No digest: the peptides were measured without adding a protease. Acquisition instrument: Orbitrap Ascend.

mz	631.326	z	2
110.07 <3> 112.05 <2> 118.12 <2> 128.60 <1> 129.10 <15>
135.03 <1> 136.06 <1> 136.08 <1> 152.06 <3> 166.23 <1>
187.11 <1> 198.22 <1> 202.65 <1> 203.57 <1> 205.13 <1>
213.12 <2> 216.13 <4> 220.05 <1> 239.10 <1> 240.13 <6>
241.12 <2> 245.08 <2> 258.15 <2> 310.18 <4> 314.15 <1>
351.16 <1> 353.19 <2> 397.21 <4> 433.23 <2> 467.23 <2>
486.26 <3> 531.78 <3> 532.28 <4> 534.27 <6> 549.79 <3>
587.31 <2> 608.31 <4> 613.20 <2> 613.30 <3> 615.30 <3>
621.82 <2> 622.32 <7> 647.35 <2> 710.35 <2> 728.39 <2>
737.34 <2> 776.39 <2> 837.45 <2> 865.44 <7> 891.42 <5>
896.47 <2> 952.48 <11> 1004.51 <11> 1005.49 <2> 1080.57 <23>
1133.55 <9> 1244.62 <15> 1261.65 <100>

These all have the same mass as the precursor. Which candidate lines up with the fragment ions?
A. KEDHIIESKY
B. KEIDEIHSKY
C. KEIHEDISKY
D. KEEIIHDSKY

Answer: B (KEIDEIHSKY). Counting the matched b and y ions gives 9 for A, 16 for B, 10 for C and 9 for D.

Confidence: very strong
Assignments: y2 310.18; y3 397.21; y4 534.27; y5 647.35; y6 776.39; y7 891.42; y8 1004.51; y9 1133.55; b2 258.15; b4 486.26; b5 615.30; b6 728.39; b7 865.44; b7 2+ 433.23; b8 952.48; b9 1080.57; b2-H2O 240.13; b2-NH3 241.12; b9-H2O 2+ 531.78; b9-NH3 2+ 532.28; a7 837.45; precursor-H2O 2+ 622.32; precursor 1261.65; internal HSK 353.19; internal EIHS 467.23; immonium H 110.07; immonium Y 136.08